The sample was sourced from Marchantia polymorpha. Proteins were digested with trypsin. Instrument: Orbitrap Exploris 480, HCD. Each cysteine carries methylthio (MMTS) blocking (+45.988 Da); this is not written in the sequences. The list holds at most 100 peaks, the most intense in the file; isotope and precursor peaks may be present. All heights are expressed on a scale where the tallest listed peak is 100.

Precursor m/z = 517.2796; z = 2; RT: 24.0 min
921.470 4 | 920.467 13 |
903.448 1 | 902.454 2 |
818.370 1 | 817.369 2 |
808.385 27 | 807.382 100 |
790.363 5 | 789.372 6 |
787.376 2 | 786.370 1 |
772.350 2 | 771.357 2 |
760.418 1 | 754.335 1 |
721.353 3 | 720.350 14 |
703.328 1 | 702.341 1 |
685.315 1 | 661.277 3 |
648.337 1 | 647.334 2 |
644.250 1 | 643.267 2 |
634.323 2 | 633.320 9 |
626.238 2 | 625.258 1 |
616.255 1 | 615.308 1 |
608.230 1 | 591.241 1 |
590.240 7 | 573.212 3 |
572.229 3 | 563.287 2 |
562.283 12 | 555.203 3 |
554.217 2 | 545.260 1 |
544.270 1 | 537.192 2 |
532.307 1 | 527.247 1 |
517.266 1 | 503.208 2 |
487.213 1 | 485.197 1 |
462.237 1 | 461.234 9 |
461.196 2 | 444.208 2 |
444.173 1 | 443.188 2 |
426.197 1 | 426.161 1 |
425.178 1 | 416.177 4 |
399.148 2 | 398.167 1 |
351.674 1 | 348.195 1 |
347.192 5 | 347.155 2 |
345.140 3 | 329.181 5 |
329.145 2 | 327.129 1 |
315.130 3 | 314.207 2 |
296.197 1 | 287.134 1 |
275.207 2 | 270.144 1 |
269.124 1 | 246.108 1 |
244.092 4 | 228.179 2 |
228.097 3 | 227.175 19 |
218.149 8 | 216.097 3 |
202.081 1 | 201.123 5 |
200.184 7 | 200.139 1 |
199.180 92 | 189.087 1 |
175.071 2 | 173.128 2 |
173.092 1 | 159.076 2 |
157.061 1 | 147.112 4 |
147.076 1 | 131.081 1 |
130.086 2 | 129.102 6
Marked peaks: 147.112 is y1, 218.149 is y2, 347.192 is y3, 461.234 is y4, 562.283 is y5, 633.320 is y6, 720.350 is y7, 807.382 is y8, 920.467 is y9, 227.175 is b2, 314.207 is b3, 129.102 is y1-18, 130.086 is y1-17, 200.139 is y2-18, 201.123 is y2-17, 329.181 is y3-18, 444.208 is y4-17, 544.270 is y5-18, 545.260 is y5-17, 615.308 is y6-18, 702.341 is y7-18, 703.328 is y7-17, 351.674 is y7-18^2, 789.372 is y8-18, 790.363 is y8-17, 902.454 is y9-18, 296.197 is b3-18, 199.180 is a2, 131.081 is int SA-28, 147.076 is int SS-28, 157.061 is int SS-18, 159.076 is int SA, 173.092 is int AT, 175.071 is int SS, 216.097 is int TN, 228.097 is int SSA-18, 244.092 is int NE, 246.108 is int SSA, 269.124 is int ATN-18, 287.134 is int ATN, 315.130 is int NEA, 327.129 is int TNE-18, 345.140 is int TNE, 347.155 is int SSAT, 416.177 is int ATNE, 200.184 is a2 isotope, 228.179 is b2 isotope, 348.195 is y3 isotope, 462.237 is y4 isotope, 563.287 is y5 isotope, 634.323 is y6 isotope, 721.353 is y7 isotope, 808.385 is y8 isotope, 921.470 is y9 isotope
Leading candidate: IISSATNEAK
Conf.: 99%
Mods: none
Calculated monoisotopic mass: 1032.5451 Da
Mass error: -0.5 ppm
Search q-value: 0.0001
Source protein: HVA22-like protein (Mp_1g15330, A0AAF6AQF4)
Protein positions: 147-156
Precursor neutral mass: 1032.545 Da
Order taken from the database: none